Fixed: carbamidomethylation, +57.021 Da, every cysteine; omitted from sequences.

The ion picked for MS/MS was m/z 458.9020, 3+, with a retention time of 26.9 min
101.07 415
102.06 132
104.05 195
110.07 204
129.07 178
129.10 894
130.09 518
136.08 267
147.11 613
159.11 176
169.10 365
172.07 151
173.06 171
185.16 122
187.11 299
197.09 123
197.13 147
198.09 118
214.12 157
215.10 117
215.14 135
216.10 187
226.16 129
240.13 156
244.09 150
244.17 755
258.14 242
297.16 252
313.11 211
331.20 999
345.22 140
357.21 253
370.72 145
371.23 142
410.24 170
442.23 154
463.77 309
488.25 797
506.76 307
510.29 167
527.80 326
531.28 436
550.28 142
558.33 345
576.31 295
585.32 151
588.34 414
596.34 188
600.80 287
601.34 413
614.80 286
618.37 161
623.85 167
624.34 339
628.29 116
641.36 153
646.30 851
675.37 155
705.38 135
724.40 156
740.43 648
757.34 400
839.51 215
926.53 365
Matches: {"KEVMLQN(deam)GETPK": "99%"}
Molecular formula: C58H99N15O21S
Protein's organism: Homo sapiens
Neutral mass: 1373.684 Da
Identified fragments: imm Q (101.07); imm E (102.06); imm M (104.05); y1-H2O (129.10); y1-NH3 (130.09); y1 (147.11); y2-H2O (226.16); b2-H2O (240.13); y2 (244.17); b2 (258.14); y3 (345.22); b3 (357.21); b4 (488.25); y5 (531.28); y10-H2O++ (550.28); b5 (601.34); b11++ (614.80); y6 (646.30); y7-NH3 (757.34)

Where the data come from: The sample was sourced from Homo sapiens. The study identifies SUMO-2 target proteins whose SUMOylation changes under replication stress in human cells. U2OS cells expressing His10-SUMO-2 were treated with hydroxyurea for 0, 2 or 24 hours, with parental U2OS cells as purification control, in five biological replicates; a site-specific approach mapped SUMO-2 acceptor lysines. The sample: strain: U2OS; treatment: untreated; time: 0 h; extract: His10-SUMO-2 conjugate purification (denaturing). The proteins had been digested by trypsin. Precursor fragmentation: HCD.